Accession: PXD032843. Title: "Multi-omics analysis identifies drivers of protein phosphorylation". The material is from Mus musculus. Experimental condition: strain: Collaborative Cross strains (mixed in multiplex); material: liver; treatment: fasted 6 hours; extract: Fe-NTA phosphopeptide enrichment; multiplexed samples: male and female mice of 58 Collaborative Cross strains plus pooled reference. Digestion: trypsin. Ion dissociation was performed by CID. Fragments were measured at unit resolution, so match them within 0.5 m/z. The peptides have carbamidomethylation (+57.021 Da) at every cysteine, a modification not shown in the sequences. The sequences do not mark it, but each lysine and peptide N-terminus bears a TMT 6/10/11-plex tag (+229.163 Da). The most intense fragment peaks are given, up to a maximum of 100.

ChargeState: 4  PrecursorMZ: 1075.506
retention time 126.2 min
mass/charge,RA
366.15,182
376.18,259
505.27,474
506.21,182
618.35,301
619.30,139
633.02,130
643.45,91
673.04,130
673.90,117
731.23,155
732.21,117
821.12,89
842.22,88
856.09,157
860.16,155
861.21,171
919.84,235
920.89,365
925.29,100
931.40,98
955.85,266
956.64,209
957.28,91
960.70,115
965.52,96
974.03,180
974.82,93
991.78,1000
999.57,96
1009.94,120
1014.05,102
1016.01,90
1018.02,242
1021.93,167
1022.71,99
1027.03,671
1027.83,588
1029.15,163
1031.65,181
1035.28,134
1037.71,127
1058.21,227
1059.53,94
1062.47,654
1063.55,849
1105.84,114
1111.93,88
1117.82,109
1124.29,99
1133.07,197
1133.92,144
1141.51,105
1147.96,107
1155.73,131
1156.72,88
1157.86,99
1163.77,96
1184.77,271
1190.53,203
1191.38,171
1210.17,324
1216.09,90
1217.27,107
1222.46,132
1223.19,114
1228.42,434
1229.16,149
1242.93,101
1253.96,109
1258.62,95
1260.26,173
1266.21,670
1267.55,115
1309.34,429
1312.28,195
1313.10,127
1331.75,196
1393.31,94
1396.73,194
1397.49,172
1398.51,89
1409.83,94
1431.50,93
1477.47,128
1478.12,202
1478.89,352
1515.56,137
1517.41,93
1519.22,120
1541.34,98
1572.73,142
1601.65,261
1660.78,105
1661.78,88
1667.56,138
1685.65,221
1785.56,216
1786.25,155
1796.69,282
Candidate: RPQFS(ph)PIESCQAEAAAASNGTGDEEDDGPAAELLEK
How sure: 75%
Other candidates: RPQFSPIES(ph)CQAEAAAASNGTGDEEDDGPAAELLEK 25%
Protein match: HEAT repeat-containing protein 3 (Heatr3, Q8BQM4)
Organism: Mus musculus
Measured neutral mass: 4297.995 Da
Explained peaks for the leading candidate:
m/z 376.18: y1
m/z 505.27: y2
m/z 506.21: y2 iso1
m/z 618.35: y3
m/z 619.30: y3 iso1
m/z 633.02: b8++
m/z 856.09: b12++
m/z 920.89: b13++
m/z 925.29: b5
m/z 931.40: y6
m/z 955.85: b14++
m/z 991.78: b15++
m/z 1027.03: b16++
m/z 1062.47: b17++
m/z 1105.84: b18++
m/z 1124.29: y20++
m/z 1515.56: y12